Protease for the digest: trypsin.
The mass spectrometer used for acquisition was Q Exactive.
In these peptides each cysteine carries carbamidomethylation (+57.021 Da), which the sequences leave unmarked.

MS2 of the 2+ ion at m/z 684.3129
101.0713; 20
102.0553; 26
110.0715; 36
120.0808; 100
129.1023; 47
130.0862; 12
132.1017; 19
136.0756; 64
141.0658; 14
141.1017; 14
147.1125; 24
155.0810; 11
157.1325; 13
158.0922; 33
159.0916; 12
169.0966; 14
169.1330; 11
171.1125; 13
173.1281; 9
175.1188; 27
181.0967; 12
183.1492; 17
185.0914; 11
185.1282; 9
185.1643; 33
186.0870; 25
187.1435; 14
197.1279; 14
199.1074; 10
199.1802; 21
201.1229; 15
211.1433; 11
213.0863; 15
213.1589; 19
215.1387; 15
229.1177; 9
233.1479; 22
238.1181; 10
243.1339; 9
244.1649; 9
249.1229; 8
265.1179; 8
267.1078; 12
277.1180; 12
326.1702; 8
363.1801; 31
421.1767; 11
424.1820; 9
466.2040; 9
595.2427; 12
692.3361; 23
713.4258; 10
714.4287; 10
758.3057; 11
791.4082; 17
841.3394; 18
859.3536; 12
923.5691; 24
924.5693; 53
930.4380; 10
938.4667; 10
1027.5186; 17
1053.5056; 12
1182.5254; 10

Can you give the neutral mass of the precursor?
Take the m/z, subtract 1.00728, multiply what remains by 2, and you get 1366.611 Da.

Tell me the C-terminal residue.
Arginine, symbol R.

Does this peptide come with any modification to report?
No, none to report.

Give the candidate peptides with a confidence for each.
1) NAEDFVTIDGMR	90%

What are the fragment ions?
175.12 [y1], 363.18 [y3], 692.34 [y6], 791.41 [y7], 938.47 [y8], 1053.51 [y9], 1182.53 [y10], 186.09 [b2], 158.09 [a2], 102.06 [E immonium], 120.08 [F immonium]